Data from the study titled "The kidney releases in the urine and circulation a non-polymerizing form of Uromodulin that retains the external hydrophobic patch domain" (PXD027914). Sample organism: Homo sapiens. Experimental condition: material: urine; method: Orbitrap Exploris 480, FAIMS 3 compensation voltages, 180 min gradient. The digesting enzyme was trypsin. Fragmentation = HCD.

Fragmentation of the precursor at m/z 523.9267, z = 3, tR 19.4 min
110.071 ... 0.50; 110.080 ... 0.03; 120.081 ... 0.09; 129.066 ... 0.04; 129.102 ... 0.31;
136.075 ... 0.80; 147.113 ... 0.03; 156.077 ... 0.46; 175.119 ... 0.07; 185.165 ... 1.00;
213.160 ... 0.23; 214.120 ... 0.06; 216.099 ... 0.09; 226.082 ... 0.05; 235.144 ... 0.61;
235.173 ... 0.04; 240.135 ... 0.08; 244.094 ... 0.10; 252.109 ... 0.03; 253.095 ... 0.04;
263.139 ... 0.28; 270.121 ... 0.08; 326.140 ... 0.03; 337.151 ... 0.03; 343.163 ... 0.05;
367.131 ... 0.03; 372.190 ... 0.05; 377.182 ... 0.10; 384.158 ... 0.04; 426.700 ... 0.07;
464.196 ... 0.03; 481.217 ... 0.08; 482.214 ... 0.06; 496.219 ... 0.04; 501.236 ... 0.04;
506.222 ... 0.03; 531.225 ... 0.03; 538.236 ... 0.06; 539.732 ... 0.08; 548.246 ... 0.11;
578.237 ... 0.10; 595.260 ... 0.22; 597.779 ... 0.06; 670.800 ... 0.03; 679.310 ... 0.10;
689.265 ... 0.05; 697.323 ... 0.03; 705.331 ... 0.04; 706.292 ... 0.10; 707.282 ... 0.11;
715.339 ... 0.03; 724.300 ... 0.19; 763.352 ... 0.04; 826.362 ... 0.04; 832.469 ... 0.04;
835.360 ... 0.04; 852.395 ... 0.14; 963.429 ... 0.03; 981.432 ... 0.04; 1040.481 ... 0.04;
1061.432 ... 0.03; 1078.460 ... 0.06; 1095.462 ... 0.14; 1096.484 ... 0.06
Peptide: IVYVNEKEGGPNNH, probability 0.99
Modifications: none | Formula: C68H104N20O23 | Calculated monoisotopic mass: 1568.7583 Da | Mass error: -0.0 ppm | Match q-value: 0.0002 | Source protein: Carboxypeptidase E (CPE, P16870) | Position in protein: 197-210 | Specificity: one end was not made by the enzyme | Order not shown by the fragments: I1-V2
Explained peaks:
110.07  immonium H
136.08  immonium Y
156.08  y1+
185.17  a2+
213.16  b2+
214.12  internal VN
216.10  internal NE-CO
226.08  internal NE-H2O
235.14  internal VY-CO
244.09  internal NE
252.11  y2-H2O+
253.10  y2-NH3+
263.14  internal VY
270.12  y2+
343.16  internal VNE
367.13  y3-NH3+
372.19  internal NEK
377.18  internal YVN
384.16  y3+
426.70  y8++
464.20  y4-NH3+
481.22  y4+
482.21  y9-H2O++
506.22  internal YVNE
538.24  y5+
539.73  y10-NH3++
548.25  y10++
578.24  y6-NH3+
595.26  y6+
597.78  y11++
670.80  y12-NH3++
679.31  y12++
706.29  y7-H2O+
707.28  y7-NH3+
724.30  y7+
835.36  y8-NH3+
852.40  y8+
963.43  y9-H2O+
981.43  y9+
1078.46  y10-NH3+
1095.46  y10+